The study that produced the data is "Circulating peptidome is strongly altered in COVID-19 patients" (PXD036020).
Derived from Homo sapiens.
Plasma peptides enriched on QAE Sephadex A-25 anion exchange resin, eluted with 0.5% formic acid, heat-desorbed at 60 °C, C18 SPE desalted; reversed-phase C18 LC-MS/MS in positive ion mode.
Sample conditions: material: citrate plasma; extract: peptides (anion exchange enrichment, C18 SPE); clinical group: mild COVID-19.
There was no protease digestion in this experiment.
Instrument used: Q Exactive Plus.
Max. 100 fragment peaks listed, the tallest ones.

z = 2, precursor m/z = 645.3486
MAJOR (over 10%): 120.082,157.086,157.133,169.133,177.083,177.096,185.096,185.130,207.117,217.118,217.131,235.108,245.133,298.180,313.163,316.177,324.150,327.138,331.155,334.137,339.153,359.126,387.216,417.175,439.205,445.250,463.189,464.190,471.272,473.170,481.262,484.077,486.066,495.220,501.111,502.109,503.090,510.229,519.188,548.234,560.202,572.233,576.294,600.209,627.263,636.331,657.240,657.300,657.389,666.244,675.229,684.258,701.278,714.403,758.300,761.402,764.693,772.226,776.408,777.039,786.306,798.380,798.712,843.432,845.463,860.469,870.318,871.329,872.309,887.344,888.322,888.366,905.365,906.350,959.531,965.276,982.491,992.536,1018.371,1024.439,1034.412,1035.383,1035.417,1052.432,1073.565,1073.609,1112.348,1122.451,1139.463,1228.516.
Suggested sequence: SPLFMGKVVNPT [99%]
Calculated monoisotopic mass: 1288.6849 Da | Precursor error: -1.8 ppm | Cleavages seen: 8 of 11 | Protein match: Alpha-1-antitrypsin (SERPINA1, P01009) | Residues: 405-416 | Protein's organism: Homo sapiens | Stretches of unproven order: S1-L3, P11-T12
Ion assignments: immonium F = 120.08, y2+ = 217.12, b3+ = 298.18, y3+ = 331.16, b4+ = 445.25, b9-H2O++ = 471.27, b5+ = 576.29, y6+ = 657.39, y7+ = 714.40, b7+ = 761.40, b8-NH3+ = 843.43, y8+ = 845.46, b8+ = 860.47, b9+ = 959.53, y9+ = 992.54, b10+ = 1073.57